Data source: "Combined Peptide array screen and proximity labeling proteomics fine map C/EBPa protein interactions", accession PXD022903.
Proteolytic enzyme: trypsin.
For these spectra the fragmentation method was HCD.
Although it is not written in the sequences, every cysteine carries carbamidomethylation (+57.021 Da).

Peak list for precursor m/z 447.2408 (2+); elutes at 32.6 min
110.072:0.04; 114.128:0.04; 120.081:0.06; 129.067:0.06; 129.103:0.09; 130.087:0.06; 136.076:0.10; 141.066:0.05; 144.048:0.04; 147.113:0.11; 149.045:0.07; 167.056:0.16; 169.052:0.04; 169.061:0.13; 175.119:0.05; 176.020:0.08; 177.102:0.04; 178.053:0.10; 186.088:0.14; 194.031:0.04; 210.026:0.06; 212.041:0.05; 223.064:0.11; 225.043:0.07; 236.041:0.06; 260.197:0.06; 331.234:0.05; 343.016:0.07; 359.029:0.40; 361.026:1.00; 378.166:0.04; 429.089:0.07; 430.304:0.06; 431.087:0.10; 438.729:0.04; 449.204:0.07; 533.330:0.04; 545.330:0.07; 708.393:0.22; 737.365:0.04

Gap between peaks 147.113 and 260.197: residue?
A difference of 113.084 is observed; it matches leucine or isoleucine (L/I), residue mass 113.084.

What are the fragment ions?
- y1 +K, 147.113
- y2 +I, 260.197
- y3 +A, 331.234
- y4 +V, 430.304
- y5 +D, 545.330
- y6 +Y, 708.393
- b2 +GQ, 186.088
- y1-18, 129.103
- y1-17, 130.087
- b2-17, 169.061
- p-17^2+, 438.729
- YDV internal, 378.166
- YDVA internal, 449.204
- imm. Y, 136.076

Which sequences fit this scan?
1) GQYDVAIK - 0.99